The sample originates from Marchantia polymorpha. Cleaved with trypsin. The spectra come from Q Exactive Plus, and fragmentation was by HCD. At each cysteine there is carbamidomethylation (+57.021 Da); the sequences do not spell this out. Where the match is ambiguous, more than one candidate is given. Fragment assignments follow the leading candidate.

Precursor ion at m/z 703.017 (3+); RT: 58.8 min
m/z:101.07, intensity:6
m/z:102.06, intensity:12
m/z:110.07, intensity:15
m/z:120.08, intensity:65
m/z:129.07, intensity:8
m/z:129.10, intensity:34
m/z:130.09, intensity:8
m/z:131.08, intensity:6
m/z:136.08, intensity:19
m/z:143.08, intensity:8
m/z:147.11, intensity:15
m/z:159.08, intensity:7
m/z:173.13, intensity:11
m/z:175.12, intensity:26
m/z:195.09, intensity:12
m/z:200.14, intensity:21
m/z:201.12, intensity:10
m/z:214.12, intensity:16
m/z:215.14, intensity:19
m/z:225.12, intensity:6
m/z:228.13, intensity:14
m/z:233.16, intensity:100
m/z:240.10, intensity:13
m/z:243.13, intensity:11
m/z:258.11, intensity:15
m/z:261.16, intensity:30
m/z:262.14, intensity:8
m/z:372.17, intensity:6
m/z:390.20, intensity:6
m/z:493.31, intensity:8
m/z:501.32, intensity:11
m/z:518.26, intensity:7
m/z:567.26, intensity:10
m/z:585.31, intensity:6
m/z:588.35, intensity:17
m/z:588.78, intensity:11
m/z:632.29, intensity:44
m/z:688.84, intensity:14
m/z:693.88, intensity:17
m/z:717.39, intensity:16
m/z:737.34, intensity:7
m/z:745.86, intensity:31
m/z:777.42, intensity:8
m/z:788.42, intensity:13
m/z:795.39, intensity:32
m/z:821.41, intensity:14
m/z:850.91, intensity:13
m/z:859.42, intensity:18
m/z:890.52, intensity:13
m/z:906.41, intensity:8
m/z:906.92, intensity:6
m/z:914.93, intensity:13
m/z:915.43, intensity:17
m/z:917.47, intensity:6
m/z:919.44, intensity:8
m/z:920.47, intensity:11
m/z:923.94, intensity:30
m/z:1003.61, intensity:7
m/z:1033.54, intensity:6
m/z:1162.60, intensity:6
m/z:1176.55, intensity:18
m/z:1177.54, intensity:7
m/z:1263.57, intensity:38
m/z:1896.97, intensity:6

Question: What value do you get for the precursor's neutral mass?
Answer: The calculation (m/z − 1.00728) × 3 returns 2106.029 Da.

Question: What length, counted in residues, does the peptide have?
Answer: A total of 19 residues.

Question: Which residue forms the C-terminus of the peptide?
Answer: R, arginine.

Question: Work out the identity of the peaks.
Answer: Imm-Q = 101.07 | Imm-E = 102.06 | Imm-F = 120.08 | internal IS-CO = 173.13 | y1+ = 175.12 | internal QV-CO = 200.14 | internal IS = 201.12 | internal VN = 214.12 | internal IE-CO = 215.14 | internal IE-H2O = 225.12 | internal QV = 228.13 | a2+ = 233.16 | internal EQ-H2O = 240.10 | internal IE = 243.13 | internal EQ = 258.11 | b2+ = 261.16 | b3+ = 390.20 | y4+ = 501.32 | b4+ = 518.26 | y5+ = 588.35 | y11++ = 588.78 | y12++ = 632.29 | y13++ = 688.84 | y6+ = 717.39 | y14-NH3++ = 737.34 | y14++ = 745.86 | y7+ = 788.42 | y15++ = 795.39 | y16-NH3++ = 850.91 | y16++ = 859.42 | y17-H2O++ = 914.93 | y17-NH3++ = 915.43 | y8+ = 917.47 | y17++ = 923.94 | y11+ = 1176.55 | y12+ = 1263.57

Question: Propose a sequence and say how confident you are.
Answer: FIEQVNISGSDEAESPTKR [almost certain, 99%]

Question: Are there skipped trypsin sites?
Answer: Missed cleavage count: 1; located after K18.

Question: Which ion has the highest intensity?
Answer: That peak, m/z 233.16, is a2+: the first 2 residues (FI), charge 1+, minus CO.

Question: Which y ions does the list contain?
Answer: y1, y4, y5, y6, y7, y8, y11, y12, y13, y14, y15, y16 and y17.